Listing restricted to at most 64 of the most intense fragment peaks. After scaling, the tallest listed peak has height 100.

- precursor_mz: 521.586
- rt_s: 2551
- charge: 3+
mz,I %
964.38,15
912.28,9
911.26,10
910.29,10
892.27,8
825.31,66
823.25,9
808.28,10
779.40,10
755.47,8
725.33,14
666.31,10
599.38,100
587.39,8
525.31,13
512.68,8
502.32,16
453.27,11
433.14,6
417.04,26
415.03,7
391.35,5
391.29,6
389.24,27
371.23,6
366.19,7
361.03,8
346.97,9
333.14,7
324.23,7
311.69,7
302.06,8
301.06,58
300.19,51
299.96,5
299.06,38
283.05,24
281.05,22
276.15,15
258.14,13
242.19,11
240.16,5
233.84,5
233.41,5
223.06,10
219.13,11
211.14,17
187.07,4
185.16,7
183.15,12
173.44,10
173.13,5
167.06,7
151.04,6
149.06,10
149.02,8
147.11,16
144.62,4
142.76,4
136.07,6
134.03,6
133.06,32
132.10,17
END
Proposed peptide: LKEC[Carboxymethyl]C[Carboxymethyl]DK[Formyl]PLLEK - probable, 90%
Modifications: carboxymethylation on C4, carboxymethylation on C5 and formylation on K7 | Molecular formula: C66H111N15O24S2 | Cleavages seen: 9 of 11 | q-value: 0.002 | Protein match: Albumin (ALB, P02769) | Residues: 298-309 | Species: Bos taurus | Precursor neutral mass: 1561.736 Da
Identified fragments: 147.11 y1, 242.19 b2, 258.14 y2-H2O, 276.15 y2, 300.19 y5++, 324.23 int(PLL), 371.23 b3, 389.24 y3, 453.27 int(PLLE), 502.32 y4, 599.38 y5, 725.33 y11++, 755.47 y6, 808.28 b6, 964.38 b7

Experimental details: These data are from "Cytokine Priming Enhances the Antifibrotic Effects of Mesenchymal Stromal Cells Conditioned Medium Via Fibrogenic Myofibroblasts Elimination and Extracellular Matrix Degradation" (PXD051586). organism=Homo sapiens. The study tests whether conditioned medium from human adipose-derived mesenchymal stromal cells promotes fibrosis resolution in vitro, and whether cytokine priming of the cells enhances this effect. The secreted proteome of resting and cytokine-primed stromal cell conditioned medium from four donors was profiled by label-free LC-MS/MS. Experimental condition: strain: adipose-derived mesenchymal stromal cells; material: conditioned medium; treatment: none (resting); extract: proteins retained on 3 kDa filter. Digested with trypsin. The measurements were made on Orbitrap Fusion.